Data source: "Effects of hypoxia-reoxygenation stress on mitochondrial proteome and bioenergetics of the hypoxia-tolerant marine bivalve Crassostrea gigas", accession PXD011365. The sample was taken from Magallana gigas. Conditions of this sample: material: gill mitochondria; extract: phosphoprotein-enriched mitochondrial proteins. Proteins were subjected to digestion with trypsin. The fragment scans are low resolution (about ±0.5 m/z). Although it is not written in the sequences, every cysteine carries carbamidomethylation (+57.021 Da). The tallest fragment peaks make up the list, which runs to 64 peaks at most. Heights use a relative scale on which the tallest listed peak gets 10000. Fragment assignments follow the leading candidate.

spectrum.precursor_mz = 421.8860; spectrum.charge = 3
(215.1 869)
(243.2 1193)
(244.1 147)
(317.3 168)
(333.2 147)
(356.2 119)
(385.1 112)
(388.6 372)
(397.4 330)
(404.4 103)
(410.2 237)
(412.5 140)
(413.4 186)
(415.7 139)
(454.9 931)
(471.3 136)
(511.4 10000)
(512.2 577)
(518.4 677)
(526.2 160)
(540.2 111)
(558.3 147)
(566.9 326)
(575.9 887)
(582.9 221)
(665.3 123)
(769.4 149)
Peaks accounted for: {"a2": 215.1, "b2": 243.2, "y7++": 397.4, "y8++": 454.9, "y4 or y9++": 511.4, "y10-H2O++": 566.9, "y10++": 575.9, "y6": 665.3}
Call: LEIDQPGHQAR (prob. 99%)
Modifications: none
Monoisotopic mass: 1262.6367 Da
Precursor mass error: -0.5 ppm
Neutral mass: 1262.636 Da
Order not fixed by the main ion series: P6-R11